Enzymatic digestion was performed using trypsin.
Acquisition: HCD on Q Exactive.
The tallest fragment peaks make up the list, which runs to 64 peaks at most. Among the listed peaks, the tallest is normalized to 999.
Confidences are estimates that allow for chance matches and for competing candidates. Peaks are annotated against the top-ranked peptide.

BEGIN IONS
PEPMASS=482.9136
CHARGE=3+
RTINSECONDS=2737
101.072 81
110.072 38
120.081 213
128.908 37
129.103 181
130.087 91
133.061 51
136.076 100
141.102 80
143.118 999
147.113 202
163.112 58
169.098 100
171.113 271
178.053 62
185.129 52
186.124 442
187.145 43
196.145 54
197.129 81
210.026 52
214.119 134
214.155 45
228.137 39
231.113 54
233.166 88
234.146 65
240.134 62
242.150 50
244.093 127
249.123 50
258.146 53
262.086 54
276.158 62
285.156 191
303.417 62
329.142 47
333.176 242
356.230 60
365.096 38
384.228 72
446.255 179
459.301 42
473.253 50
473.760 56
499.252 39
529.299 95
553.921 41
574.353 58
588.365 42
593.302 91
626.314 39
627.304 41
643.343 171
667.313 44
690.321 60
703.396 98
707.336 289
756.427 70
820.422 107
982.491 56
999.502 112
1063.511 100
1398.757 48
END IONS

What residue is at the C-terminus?
Lysine (K).

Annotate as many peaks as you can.
101.072 [imm. Q], 129.103 [y(1)-H2O], 130.087 [y(1)-NH3], 143.118 [a(2)], 147.113 [y(1)], 171.113 [b(2)], 186.124 [int NV-CO], 214.119 [int NV], 214.155 [int QL-CO], 242.150 [int QL], 244.093 [int DQ], 258.146 [y(2)-H2O], 262.086 [int NM(+15.99)], 276.158 [y(2)], 285.156 [b(3)], 329.142 [int NVD], 333.176 [y(3)], 356.230 [a(4)], 384.228 [b(4)], 446.255 [y(4)], 499.252 [b(5)], 529.299 [y(5)-CH4SO], 593.302 [y(5)], 627.304 [b(6)], 643.343 [y(6)-CH4SO], 690.321 [y(6)-NH3], 707.336 [y(6)], 756.427 [y(7)-CH4SO], 820.422 [y(7)], 1063.511 [y(9)]

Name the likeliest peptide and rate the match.
GLNVDQLNM(+15.99)LGEK, very high

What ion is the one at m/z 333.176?
For m/z 333.176, the assignment is y(3): the last 3 residues (GEK), charge 1+.

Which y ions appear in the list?
y1, y2, y3, y4, y5, y6, y7 and y9.

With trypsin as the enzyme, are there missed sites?
Zero.